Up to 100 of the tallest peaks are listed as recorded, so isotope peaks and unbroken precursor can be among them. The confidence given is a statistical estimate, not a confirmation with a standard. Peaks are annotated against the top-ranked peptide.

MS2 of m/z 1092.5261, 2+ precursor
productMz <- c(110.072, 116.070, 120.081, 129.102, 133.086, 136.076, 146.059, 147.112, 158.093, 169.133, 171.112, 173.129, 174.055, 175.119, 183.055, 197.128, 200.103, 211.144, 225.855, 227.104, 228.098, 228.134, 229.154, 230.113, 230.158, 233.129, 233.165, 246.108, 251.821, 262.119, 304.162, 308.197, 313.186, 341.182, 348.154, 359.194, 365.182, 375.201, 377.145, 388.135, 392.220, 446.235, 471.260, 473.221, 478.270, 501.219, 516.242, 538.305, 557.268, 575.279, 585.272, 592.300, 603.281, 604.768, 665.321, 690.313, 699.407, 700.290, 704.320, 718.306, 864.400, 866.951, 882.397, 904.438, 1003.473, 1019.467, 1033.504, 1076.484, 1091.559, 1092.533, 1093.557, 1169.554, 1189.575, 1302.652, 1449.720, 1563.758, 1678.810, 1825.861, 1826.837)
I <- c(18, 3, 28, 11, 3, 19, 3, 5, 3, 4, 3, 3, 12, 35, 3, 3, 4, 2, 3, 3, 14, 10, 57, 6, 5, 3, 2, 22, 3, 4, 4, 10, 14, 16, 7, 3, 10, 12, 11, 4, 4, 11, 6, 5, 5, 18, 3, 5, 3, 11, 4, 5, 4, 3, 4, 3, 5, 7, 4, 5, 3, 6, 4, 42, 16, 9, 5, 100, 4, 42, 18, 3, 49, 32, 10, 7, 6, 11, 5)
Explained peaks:
175.12 y1+
304.16 y2+
375.20 y3+
446.24 y4+
575.28 y5+
704.32 y6+
904.44 y8+
1019.47 y9+
1076.48 y10+
1189.58 y11+
1302.65 y12+
1449.72 y13+
1563.76 y14+
1678.81 y15+
1825.86 y16+
246.11 b3+
359.19 b4+
882.40 b8+
158.09 y1-NH3+
557.27 y5-H2O+
228.10 b3-H2O+
341.18 b4-H2O+
603.28 b6-H2O+
718.31 b7-NH3+
864.40 b8-H2O+
1092.53 precursor++
171.11 internal-IG
262.12 internal-NF
377.15 internal-FDN
120.08 imm F
Possible peptides:
  SGTIFDNFLIGDSIEEAAER: secure
Precursor error: -0.3 ppm | Intensity explained: 58% | Backbone bonds with an ion: 16 of 19 | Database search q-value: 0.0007 | Protein match: Calreticulin (LOC118281274, A0A2H1WNA6) | Residues: 323-342 | Species: Spodoptera frugiperda | Order taken from the database: S1-T3, S13-I14

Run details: Species listed for the study: Spodoptera frugiperda and Trichoplusia ni. Conditions of this sample: strain: Sf21; material: cells; extract: tryptic peptides, high pH reversed-phase prefractionated; method: MaxQuant Andromeda peak list, HCD FTMS. Proteolysis: trypsin. Peaks come from MaxQuant's processed lists, in which most multiply charged fragments are given as 1+.